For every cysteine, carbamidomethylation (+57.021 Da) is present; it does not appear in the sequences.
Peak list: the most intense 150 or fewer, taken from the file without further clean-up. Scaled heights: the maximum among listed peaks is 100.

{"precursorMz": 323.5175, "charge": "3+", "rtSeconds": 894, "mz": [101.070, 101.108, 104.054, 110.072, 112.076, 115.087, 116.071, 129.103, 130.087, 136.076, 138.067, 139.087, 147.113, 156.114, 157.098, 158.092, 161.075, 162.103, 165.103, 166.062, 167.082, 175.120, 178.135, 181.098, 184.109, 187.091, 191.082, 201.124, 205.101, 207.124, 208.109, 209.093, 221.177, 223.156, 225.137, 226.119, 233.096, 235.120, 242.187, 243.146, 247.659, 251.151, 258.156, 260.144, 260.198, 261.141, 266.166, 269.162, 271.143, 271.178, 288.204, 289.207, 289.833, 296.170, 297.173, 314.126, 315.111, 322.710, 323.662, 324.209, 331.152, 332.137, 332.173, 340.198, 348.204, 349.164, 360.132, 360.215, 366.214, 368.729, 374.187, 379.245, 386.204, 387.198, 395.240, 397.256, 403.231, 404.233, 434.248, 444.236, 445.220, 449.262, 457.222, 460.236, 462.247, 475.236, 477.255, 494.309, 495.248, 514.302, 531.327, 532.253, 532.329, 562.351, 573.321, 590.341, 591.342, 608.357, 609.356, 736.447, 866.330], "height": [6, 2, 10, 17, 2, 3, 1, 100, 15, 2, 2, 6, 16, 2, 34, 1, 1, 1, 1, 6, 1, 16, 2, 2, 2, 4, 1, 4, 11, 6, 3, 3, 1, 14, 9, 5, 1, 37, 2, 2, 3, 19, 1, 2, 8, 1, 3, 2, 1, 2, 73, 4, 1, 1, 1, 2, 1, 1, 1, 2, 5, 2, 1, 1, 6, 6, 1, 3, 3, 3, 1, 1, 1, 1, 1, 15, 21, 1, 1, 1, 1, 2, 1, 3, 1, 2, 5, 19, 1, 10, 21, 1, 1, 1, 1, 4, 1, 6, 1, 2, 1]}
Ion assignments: 147.11 is y1 +K, 260.20 is y2 +I, 397.26 is y3 +H, 494.31 is y4 +P, 247.66 is y4²⁺, 608.36 is y5 +N, 736.45 is y6 +K, 368.73 is y6²⁺, 434.25 is y7²⁺ +M, 289.83 is y7³⁺, 233.10 is b2 +TM, 181.10 is b3²⁺ +K, 475.24 is b4 +N, 129.10 is y1-H2O, 130.09 is y1-NH3, 242.19 is y2-H2O, 379.25 is y3-H2O, 296.17 is y5-NH3²⁺, 360.22 is y6-NH3²⁺, 457.22 is b4-H2O, 205.10 is a2, 340.20 is KNP internal, 348.20 is PHI internal, 349.16 is NPH internal, 374.19 is MKN internal, 462.25 is NPHI internal, 477.26 is KNPH internal, 101.11 is Imm-K, 104.05 is Imm-M, 110.07 is Imm-H, 609.36 is y5 M+1
Peptide call: TMKNPHIK, near certain
Modifications: none
Chemical formula: C42H73N13O11S
Calculated monoisotopic mass: 967.5273 Da
Error: +3.5 ppm
Matched intensity: 41%
Bond coverage: 7 of 7
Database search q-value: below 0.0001
From protein: Thioredoxin reductase (trxB, A0A0B7GWQ5)
Measured neutral mass: 967.531 Da
Residues the ladder does not order: none

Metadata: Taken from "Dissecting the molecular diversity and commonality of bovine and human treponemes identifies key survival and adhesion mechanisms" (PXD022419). Experimental condition: material: cell pellet. Proteins were proteolysed with trypsin. Instrument used: Q Exactive.